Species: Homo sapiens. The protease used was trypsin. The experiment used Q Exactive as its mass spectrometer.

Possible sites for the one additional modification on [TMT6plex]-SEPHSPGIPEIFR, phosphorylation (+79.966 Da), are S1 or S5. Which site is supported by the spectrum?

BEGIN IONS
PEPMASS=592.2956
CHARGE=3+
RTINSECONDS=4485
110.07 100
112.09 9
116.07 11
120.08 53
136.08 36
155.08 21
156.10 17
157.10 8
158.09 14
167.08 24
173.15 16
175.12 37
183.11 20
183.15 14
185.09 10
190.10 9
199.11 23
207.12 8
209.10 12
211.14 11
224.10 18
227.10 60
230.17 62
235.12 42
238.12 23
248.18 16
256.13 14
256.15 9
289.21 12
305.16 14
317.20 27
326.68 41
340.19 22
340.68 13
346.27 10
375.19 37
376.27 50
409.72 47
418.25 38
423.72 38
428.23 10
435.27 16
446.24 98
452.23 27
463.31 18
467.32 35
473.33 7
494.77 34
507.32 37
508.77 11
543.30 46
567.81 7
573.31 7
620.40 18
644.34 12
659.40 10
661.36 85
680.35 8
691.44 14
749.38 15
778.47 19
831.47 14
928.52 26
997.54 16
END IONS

S5 bears the modification, and the peptide is [TMT6plex]-SEPHS[Phospho]PGIPEIFR. It is S5, and not S1, that fits b1 at 317.20, b2 at 446.24 and b3 at 543.30.

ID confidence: very high
Interpreted peaks: {"110.07": "Imm-H", "446.24": "b2", "661.36": "y5", "230.17": "whole tag", "227.10": "internal-EP", "120.08": "Imm-F", "543.30": "b3", "235.12": "internal-PH", "418.25": "a2", "423.72": "b6-H3PO4^2", "175.12": "y1", "375.19": "b5-H3PO4^2", "317.20": "b1", "452.23": "b7-H3PO4^2", "928.52": "y8", "199.11": "internal-EP-CO", "340.19": "internal-IPE", "155.08": "internal-PG", "997.54": "y9-H3PO4", "435.27": "y3", "749.38": "b5-H3PO4", "158.09": "y1-NH3", "183.15": "internal-IP-CO", "831.47": "y7", "305.16": "y2-NH3", "340.68": "b4^2", "289.21": "a1", "644.34": "y5-NH3", "211.14": "internal-IP", "508.77": "b8-H3PO4^2", "428.23": "b2-H2O", "112.09": "Imm-R-NH3", "207.12": "internal-PH-CO", "680.35": "b4", "567.81": "y10-H3PO4^2"}